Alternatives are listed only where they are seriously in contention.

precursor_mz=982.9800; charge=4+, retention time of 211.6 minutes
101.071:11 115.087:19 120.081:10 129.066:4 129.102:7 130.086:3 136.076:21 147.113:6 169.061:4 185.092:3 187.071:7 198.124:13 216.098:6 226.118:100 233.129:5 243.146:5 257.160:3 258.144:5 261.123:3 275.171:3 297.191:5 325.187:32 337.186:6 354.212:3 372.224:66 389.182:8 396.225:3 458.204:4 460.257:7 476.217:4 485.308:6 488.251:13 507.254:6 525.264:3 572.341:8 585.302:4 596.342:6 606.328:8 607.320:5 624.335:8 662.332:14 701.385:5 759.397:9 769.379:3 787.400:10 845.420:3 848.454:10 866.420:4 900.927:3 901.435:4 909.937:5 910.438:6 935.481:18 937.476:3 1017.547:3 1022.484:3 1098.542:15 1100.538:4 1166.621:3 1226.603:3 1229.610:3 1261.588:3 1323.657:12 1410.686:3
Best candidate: EGLPQVYPPYLN[Deamidated]YLRPDSEASQSPQYSFESLPQK
Confidence: tentative
Could also be: EGLPQVYPPYLNYLRPDSEASQ[Deamidated]SPQYSFESLPQK - speculative; EGLPQVYPPYLNYLRPDSEASQSPQYSFESLPQK with an M+1 precursor - speculative
Protein match: Progesterone receptor (PGR, P06401)
Protein positions: 532-565
Measured neutral mass: 3927.891 Da
Fragment annotation for the first candidate:
- internal-PQ, 226.12
- y_3, 372.22
- internal-PQV, 325.19
- imm(Y), 136.08
- y_8, 935.48
- y_9, 1098.54
- y_11++, 662.33
- internal-PQVY, 488.25
- internal-PQ-CO, 198.12
- y_11, 1323.66
- imm(Q), 101.07
- b_7, 787.40
- y_7, 848.45
- imm(F), 120.08
- b_6-H2O, 606.33
- y_5, 572.34
- internal-PQY, 389.18
- b_6, 624.34
- y_1-H2O, 129.10
- b_2, 187.07
- a_6, 596.34
- y_1, 147.11
- y_4, 485.31
- internal-SQ, 216.10
- b_5-H2O, 507.25
- y_2-NH3, 258.14
- y_6, 701.39
- internal-YP-CO, 233.13
- internal-SPQY, 476.22
- internal-PQVYP, 585.30
- b_2-H2O, 169.06
- internal-GLPQ, 396.23
- y_2-H2O, 257.16
- y_1-NH3, 130.09
- internal-SP, 185.09
- internal-YP, 261.12
- y_12, 1410.69
- y_2, 275.17
- y_10, 1226.60
- b_5, 525.26
- y_3-H2O, 354.21

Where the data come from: The sample analysed here came from Homo sapiens. Experimental condition: strain: ZR-75-1; material: cultured breast cancer cells; health: breast carcinoma cell line; method: label-free LC-MS/MS, Q Exactive. Digestion of the proteins employed trypsin. Fragmentation used: HCD.